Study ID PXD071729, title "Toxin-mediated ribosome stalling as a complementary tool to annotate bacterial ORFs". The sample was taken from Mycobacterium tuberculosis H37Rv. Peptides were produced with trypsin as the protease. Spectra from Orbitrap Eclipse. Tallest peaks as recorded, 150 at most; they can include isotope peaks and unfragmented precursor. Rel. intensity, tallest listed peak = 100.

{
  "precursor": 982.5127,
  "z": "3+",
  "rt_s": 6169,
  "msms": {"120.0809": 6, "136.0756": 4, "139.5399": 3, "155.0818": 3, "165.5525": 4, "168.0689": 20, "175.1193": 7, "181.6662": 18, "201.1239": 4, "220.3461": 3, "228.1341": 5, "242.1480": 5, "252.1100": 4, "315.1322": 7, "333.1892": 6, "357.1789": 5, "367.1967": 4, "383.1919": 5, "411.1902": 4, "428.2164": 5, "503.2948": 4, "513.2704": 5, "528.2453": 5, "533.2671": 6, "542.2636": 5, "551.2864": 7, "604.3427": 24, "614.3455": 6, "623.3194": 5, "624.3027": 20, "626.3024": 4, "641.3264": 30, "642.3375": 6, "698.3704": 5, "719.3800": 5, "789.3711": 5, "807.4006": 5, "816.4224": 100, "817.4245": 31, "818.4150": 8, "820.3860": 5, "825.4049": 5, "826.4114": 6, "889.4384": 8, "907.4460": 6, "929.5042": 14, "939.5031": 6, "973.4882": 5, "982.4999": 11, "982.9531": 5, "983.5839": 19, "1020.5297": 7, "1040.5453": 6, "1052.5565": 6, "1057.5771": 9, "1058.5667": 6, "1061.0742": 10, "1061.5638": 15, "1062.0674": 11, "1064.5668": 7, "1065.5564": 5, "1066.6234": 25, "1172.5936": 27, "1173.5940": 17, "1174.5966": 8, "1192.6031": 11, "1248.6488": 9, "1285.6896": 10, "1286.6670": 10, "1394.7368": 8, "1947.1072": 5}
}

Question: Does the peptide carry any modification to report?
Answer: No, none.

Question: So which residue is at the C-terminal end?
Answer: R, arginine.

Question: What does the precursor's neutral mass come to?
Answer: 2944.516 Da [(m/z − 1.00728) × 3].

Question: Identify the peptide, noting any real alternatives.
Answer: QADINVPSPPATPSTALLDQLPDTGLSAR
Reliability: 0.99
Runners-up: nothing close

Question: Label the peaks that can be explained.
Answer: 175.12 (y1), 201.12 (int LS), 228.13 (int IN), 315.13 (b3), 333.19 (y3), 357.18 (int LDQ), 367.20 (int PPAT), 411.19 (b4-NH3), 428.22 (b4), 503.29 (y5), 542.26 (b5), 551.29 (int PSPPAT), 604.34 (y6), 623.32 (b6-H2O), 624.30 (b6-NH3), 641.33 (b6), 719.38 (y7), 807.40 (b8-H2O), 816.42 (y8), 817.42 (y8 iso1), 825.40 (b8), 929.50 (y9), 1040.55 (y10-NH3), 1052.56 (y21-NH3^2), 1057.58 (y10), 1061.07 (y21^2), 1172.59 (y11), 1173.59 (y11 iso1), 1174.60 (y11 iso2), 1285.69 (y12)

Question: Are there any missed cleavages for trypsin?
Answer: No site was missed.

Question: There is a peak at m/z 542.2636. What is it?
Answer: Ion b5 is the peak at m/z 542.2636: the first 5 residues (QADIN), charge 1+.